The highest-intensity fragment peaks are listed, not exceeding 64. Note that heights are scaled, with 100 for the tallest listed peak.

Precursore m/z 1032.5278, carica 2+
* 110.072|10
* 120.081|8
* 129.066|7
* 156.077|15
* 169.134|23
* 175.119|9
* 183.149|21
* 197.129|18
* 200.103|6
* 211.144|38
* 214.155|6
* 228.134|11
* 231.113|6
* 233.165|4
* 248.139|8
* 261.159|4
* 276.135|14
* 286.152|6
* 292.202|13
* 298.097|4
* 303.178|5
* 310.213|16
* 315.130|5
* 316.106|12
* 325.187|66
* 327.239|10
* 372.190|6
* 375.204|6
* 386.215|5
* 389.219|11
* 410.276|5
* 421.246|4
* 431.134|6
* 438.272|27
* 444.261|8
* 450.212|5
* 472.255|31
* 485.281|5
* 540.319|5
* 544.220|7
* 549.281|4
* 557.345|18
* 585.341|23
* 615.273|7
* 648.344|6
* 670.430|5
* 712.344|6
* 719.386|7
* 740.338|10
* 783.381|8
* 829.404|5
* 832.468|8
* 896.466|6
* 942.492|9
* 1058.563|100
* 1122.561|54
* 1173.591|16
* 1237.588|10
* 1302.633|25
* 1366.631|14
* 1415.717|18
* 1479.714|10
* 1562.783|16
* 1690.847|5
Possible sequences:
* LPVQFIEDPELAYVM[Oxidation]QR, almost certain
PTMs: oxidation on M15
Theoretical neutral mass: 2063.0398 Da
Error: +0.6 ppm
Residues whose order the peaks leave open: L1-P2, P9-E10
Peaks accounted for:
ion	m/z
imm(F)	120.081
y1	175.119
a2	183.149
b2	211.144
y2-NH3	286.152
b3-H2O	292.202
y2	303.178
b3	310.213
PVQ internal	325.187
VQF internal	375.204
y3-CH4SO	386.215
QFI internal	389.219
a4	410.276
b4-NH3	421.246
b4	438.272
y3	450.212
PVQF internal	472.255
y4-CH4SO	485.281
y4	549.281
a5	557.345
b5	585.341
y5-CH4SO	648.344
y5	712.344
y6-CH4SO	719.386
y6	783.381
y7-CH4SO	832.468
y7	896.466
b8	942.492
y9-CH4SO	1058.563
y9	1122.561
y10-CH4SO	1173.591
y10	1237.588
y11-CH4SO	1302.633
y11	1366.631
y12-CH4SO	1415.717
y12	1479.714
y13-CH4SO	1562.783
y14-CH4SO	1690.847

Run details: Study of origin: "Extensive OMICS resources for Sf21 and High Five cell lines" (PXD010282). Organisms in this study: Spodoptera frugiperda and Trichoplusia ni. Sample details: strain: Sf21; material: cells; extract: tryptic peptides, high pH reversed-phase prefractionated; method: MaxQuant Andromeda peak list, HCD FTMS. Digestion of the proteins employed trypsin. Where isotope peaks gave a fragment's charge, it was converted to its singly charged m/z.